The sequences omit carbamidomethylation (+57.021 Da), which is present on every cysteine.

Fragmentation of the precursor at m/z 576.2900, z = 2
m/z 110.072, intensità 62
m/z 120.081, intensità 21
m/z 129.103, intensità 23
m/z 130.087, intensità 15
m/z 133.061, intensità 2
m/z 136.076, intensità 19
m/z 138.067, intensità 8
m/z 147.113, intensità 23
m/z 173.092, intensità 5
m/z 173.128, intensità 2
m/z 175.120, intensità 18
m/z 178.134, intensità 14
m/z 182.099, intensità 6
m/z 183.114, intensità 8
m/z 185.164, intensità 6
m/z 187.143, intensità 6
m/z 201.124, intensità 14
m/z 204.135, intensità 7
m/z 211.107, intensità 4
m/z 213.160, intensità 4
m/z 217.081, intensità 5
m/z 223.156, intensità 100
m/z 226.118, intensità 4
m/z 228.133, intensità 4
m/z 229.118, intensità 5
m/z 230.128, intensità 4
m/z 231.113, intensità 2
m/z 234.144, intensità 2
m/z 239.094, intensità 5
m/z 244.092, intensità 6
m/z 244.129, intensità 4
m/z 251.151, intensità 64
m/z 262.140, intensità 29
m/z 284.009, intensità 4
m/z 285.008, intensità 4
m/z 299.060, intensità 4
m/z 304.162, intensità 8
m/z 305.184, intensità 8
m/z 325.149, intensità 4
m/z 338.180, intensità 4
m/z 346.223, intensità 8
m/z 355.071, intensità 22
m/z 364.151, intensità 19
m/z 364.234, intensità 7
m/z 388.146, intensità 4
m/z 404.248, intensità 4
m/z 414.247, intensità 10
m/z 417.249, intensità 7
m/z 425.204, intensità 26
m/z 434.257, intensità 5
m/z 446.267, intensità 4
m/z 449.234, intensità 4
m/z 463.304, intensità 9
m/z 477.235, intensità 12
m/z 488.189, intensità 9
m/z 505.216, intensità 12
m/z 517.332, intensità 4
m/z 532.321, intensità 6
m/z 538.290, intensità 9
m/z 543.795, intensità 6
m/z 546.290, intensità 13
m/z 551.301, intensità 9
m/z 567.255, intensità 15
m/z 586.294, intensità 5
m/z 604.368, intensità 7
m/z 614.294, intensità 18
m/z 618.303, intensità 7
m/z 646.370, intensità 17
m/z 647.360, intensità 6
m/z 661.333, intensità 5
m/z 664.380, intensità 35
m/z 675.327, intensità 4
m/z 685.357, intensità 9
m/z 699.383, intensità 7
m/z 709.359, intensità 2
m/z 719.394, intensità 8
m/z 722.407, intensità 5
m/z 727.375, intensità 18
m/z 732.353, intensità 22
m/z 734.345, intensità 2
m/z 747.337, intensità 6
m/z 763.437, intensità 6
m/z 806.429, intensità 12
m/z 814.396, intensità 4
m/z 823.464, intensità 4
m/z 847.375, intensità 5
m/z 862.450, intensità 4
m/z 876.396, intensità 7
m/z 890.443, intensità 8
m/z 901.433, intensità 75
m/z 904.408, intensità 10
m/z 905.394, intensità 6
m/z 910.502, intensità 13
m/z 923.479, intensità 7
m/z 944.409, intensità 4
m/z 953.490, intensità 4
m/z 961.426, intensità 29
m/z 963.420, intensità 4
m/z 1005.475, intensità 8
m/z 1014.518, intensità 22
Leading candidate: HISEFLYDK, 0.99
PTMs: none
Calculated monoisotopic mass: 1150.5659 Da
Precursor mass error: -0.4 ppm
Bond coverage: 8 of 8
Protein's organism: Homo sapiens
Measured neutral mass: 1150.565 Da
Order taken from the database: none
Peak assignments:
y1 147.113
y2 262.140
y3 425.204
y4 538.290
y5 685.357
y6 814.396
y7 901.433
y8 1014.518
b2 251.151
b3 338.180
b5 614.294
b6 727.375
b7 890.443
b8 1005.475
y1-H2O 129.103
y1-NH3 130.087
y2-H2O 244.129
a2 223.156
a6 699.383
a7 862.450
int IS-CO 173.128
int IS-H2O 183.114
int IS 201.124
int SE 217.081
int SEF 364.151
int ISEF 477.235
H immonium 110.072
F immonium 120.081
Y immonium 136.076

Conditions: Taxon: Homo sapiens. Note that fragmentation was by HCD.